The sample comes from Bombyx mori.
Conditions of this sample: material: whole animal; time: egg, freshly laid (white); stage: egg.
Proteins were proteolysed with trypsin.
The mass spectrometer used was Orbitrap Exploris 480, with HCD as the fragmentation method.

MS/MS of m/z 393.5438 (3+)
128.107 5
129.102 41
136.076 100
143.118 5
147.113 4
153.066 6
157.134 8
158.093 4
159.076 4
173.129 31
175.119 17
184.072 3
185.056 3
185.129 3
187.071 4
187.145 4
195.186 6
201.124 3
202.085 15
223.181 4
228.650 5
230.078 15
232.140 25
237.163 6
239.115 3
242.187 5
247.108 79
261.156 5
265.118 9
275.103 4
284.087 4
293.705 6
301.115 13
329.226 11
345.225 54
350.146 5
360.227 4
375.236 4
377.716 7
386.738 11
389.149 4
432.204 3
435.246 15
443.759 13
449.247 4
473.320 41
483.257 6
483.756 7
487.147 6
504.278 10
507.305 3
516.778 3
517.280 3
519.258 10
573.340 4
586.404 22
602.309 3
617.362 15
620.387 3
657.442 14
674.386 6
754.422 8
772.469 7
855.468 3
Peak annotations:
y1+ +R 175.119
y2+ +G 232.140
y3+ +L 345.225
y4+ +K 473.320
y4++ 237.163
y5+ +L 586.404
y5++ 293.705
y6+ +A 657.442
y6++ 329.226
y7+ +D 772.469
y7++ 386.738
y8++ +N 443.759
y1-NH3+ 158.093
y4-NH3++ 228.650
y8-NH3++ 435.246
y9-NH3++ 516.778
b2-H2O+ 275.103
b3-H2O+ 389.149
a2+ 265.118
int AL-CO 157.134
int DA-CO 159.076
int AL 185.129
int DA 187.071
int ND 230.078
int LK 242.187
int NDA 301.115
Imm-Y 136.076
y9-NH3++ iso1 517.280
Top candidate: EYNDALKLGR
Probability: 0.99
Modifications: none; Molecular formula: C51H83N15O17; Calculated monoisotopic mass: 1177.6091 Da; Error: +0.4 ppm; Cleavages seen: 8 of 9; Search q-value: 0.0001; Protein: Low molecular mass lipoprotein 4 (LP4, Q00801); Residues: 223-232; Observed mass: 1177.610 Da